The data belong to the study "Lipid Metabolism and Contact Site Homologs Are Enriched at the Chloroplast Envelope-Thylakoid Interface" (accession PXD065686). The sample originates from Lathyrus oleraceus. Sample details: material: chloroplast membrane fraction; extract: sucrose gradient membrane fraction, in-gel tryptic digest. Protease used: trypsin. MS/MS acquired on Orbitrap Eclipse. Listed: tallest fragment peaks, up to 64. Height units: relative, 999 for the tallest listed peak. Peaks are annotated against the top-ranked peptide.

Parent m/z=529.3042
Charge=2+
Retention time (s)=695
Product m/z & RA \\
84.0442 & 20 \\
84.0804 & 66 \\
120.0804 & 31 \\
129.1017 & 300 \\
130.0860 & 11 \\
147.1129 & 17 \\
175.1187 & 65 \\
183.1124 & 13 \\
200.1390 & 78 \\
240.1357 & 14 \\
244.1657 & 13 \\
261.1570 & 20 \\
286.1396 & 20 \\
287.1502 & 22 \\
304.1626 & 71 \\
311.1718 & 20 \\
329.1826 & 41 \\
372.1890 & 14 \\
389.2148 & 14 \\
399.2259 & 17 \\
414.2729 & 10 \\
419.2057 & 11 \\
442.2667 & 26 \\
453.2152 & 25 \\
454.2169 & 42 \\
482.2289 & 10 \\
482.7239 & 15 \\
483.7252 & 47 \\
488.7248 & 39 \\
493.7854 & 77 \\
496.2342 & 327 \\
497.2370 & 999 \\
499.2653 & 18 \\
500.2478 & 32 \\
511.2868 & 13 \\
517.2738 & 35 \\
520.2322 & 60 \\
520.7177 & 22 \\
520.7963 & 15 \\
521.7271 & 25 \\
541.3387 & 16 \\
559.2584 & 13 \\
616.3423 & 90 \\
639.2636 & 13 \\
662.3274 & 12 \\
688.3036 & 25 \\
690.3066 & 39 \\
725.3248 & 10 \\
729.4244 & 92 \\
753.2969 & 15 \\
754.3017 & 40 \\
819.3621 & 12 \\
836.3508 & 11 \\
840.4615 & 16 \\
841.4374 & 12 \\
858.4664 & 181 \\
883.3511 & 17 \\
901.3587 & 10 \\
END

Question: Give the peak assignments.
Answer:
- 147.1129: y1
- 261.1570: y2
- 389.2148: y3
- 517.2738: y4
- 616.3423: y5
- 729.4244: y6
- 858.4664: y7
- 493.7854: y8 2+
- 200.1390: b2
- 329.1826: b3
- 442.2667: b4
- 541.3387: b5
- 399.2259: b7 2+
- 129.1017: y1-H2O
- 130.0860: y1-NH3
- 372.1890: y3-NH3
- 499.2653: y4-H2O
- 500.2478: y4-NH3
- 840.4615: y7-H2O
- 841.4374: y7-NH3
- 183.1124: b2-NH3
- 311.1718: b3-H2O
- 414.2729: a4
- 520.7963: parent-NH3 2+
- 84.0442: imm(E-H2O)
- 84.0804: imm(K-NH3)

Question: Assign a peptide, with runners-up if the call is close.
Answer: AKEIVQQNK
Match confidence: secure
Competing matches: n/a

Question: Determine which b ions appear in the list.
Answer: b2, b3, b4, b5 and b7.

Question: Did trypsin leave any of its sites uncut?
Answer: 1 skipped, after K2.